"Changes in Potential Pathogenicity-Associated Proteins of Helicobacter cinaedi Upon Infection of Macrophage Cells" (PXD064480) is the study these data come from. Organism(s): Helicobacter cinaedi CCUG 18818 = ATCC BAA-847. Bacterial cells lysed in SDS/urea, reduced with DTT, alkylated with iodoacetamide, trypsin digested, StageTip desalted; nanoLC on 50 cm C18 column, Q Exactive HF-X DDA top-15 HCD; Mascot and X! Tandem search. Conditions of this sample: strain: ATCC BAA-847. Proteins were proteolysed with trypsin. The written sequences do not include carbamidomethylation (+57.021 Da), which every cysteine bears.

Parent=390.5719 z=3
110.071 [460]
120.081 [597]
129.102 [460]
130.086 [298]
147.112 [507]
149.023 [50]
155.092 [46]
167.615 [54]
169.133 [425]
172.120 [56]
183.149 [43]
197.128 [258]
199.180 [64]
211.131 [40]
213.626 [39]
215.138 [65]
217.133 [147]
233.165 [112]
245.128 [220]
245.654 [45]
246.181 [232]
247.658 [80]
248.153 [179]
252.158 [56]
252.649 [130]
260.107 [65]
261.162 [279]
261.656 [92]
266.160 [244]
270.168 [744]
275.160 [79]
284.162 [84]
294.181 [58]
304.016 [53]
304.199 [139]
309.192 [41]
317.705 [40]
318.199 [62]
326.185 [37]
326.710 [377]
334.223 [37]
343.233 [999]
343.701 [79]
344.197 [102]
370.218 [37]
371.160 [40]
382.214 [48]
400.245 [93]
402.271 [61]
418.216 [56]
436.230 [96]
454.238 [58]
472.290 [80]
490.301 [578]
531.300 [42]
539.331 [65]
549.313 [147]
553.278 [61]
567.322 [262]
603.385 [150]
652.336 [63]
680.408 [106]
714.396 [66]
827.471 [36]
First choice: HKSTLIFPVK
Est. probability: 99%
Lower-ranked matches: nothing close
Mods: none; Formula: C56H92N14O13; Precursor error: -2.5 ppm; Protein: Large ribosomal subunit protein bL25 (rplY, A0AAI8MLH2); Position in protein: 51-60; Taxon: Helicobacter cinaedi
Fragment assignments: 110.071 is imm(H) | 120.081 is imm(F) | 129.102 is y1-18 | 130.086 is y1-17 | 147.112 is y1 | 169.133 is internal-PV-28 | 172.120 is y3^2 | 197.128 is internal-PV | 215.138 is internal-TL | 217.133 is internal-FP-28 | 245.128 is internal-FP | 245.654 is y4^2 | 246.181 is y2 | 248.153 is b2-18 | 266.160 is b2 | 275.160 is b5-18^2 | 284.162 is b5^2 | 343.233 is y3 | 344.197 is internal-FPV | 436.230 is b4-18 | 454.238 is b4 | 472.290 is y4-18 | 490.301 is y4 | 539.331 is a5 | 549.313 is b5-18 | 567.322 is b5 | 603.385 is y5 | 680.408 is b6 | 827.471 is b7